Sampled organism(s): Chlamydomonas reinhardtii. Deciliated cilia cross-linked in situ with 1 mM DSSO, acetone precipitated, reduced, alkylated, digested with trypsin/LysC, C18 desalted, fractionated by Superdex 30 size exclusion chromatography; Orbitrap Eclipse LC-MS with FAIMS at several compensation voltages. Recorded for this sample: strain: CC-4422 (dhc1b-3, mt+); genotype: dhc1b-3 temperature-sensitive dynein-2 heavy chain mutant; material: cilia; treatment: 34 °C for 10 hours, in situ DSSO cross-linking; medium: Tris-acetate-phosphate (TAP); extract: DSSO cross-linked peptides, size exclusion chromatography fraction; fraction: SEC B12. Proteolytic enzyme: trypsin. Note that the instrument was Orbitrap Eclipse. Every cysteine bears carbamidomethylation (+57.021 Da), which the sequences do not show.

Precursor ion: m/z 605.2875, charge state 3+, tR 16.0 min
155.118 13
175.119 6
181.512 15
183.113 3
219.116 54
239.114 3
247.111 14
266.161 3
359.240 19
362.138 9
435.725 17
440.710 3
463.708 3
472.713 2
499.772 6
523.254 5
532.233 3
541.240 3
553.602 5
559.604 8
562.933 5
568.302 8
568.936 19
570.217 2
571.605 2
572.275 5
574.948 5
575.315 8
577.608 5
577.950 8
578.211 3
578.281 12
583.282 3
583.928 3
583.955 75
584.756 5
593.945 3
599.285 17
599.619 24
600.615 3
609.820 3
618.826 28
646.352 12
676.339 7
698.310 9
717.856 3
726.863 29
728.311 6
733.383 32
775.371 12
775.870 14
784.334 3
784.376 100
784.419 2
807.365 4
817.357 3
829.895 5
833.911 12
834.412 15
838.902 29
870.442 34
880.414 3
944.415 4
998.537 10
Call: M[Oxidation]VDTDTHKHSATDLAR, probability 0.99
PTMs: oxidation on M1
Monoisotopic mass: 1812.8425 Da
Organism: Chlamydomonas reinhardtii
Neutral mass: 1812.841 Da
Order taken from the database: T12-D13, L14-A15
Peak assignments: y1 at 175.119, b2-CH4SO at 183.113, a2 at 219.116, internal TH at 239.114, b2 at 247.111, internal HK at 266.161, y3 at 359.240, b3 at 362.138, y8²⁺ at 435.725, b8-H2O²⁺ at 463.708, b8²⁺ at 472.713, y9²⁺ at 499.772, y14³⁺ at 523.254, b9-H2O²⁺ at 532.233, b9²⁺ at 541.240, y10²⁺ at 568.302, y5 at 575.315, b5 at 578.211, parent-CH4SO³⁺ at 583.955, b10²⁺ at 584.756, parent-H2O³⁺ at 599.285, parent-H2O³⁺ M+1 at 599.619, y11-H2O²⁺ at 609.820, y11²⁺ at 618.826, y6 at 646.352, y12²⁺ at 676.339, y13-H2O²⁺ at 717.856, y13²⁺ at 726.863, b13²⁺ at 728.311, y7 at 733.383, y14-H2O²⁺ at 775.371, y14-NH3²⁺ at 775.870, y14²⁺ at 784.376, y15²⁺ at 833.911, y15²⁺ M+1 at 834.412, y8 at 870.442, b8-CH4SO at 880.414, b8 at 944.415, y9 at 998.537